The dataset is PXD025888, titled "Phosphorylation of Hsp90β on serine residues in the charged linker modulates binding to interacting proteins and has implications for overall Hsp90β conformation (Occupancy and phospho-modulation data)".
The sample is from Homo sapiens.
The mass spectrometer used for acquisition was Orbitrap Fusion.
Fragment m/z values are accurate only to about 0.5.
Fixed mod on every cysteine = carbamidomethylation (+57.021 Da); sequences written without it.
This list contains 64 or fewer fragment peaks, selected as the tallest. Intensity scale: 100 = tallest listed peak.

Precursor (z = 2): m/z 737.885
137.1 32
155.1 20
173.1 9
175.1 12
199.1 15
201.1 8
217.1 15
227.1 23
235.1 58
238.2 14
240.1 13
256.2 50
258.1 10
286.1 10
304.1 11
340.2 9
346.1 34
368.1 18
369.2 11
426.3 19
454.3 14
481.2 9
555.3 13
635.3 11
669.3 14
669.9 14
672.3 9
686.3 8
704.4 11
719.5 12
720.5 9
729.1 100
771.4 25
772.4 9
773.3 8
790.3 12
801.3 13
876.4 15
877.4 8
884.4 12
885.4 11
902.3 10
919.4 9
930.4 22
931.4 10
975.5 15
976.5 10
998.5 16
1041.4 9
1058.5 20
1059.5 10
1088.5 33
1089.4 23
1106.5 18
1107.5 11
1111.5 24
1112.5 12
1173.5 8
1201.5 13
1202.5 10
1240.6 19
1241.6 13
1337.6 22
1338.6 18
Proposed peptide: HPELNISEEGITK[Label:13C(6)15N(2)], probability 0.99
Explained intensity: 60% | Species: Homo sapiens | Measured neutral mass: 1473.755 Da | Residues the ladder does not order: S7-E8
Annotation:
137.1 y1-H2O+
155.1 y1+
217.1 b2-H2O+
235.1 b2+
238.2 y2-H2O+
256.2 y2+
346.1 b3-H2O+
369.2 y3+
426.3 y4+
555.3 y5+
669.3 y12++
686.3 b6-H2O+
704.4 b6+
729.1 p-H2O++
771.4 y7+
772.4 y7+ 13C
884.4 y8+
902.3 b8-H2O+
998.5 y9+
1088.5 b10-H2O+
1106.5 b10+
1107.5 b10+ 13C
1111.5 y10+
1112.5 y10+ 13C
1201.5 b11-H2O+
1240.6 y11+
1241.6 y11+ 13C
1337.6 y12+
1338.6 y12+ 13C